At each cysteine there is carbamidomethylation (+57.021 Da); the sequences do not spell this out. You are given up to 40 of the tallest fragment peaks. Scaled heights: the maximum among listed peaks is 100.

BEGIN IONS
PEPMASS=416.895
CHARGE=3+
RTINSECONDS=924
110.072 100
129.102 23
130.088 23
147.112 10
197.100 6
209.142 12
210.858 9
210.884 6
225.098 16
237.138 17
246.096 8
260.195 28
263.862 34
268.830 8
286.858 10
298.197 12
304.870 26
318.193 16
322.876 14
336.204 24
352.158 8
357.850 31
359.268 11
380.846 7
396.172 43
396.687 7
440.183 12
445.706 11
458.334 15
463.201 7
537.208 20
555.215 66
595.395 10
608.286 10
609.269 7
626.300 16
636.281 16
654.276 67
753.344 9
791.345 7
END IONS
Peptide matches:
* HSSQDVHVVLK [near certain]
Molecular formula: C54H89N17O17
Share of listed intensity explained: 68%
From protein: NSFL1 cofactor p47 (NSFL1C, G1T3Z2)
Neutral mass: 1247.663 Da
Fragment assignments: 147.112 is y1; 260.195 is y2; 359.268 is y3; 458.334 is y4; 595.395 is y5; 298.197 is y5²⁺; 225.098 is b2; 440.183 is b4; 555.215 is b5; 654.276 is b6; 791.345 is b7; 396.172 is b7²⁺; 445.706 is b8²⁺; 129.102 is y1-H2O; 130.088 is y1-NH3; 537.208 is b5-H2O; 636.281 is b6-H2O; 197.100 is a2; 336.204 is int VHV; 352.158 is int DVH; 110.072 is imm H

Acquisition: In terms of species, the sample is from Oryctolagus cuniculus cuniculus. Recorded for this sample: strain: paternal line R; material: spermatozoa. The peptides result from digestion with trypsin. Spectrometer: TripleTOF 5600.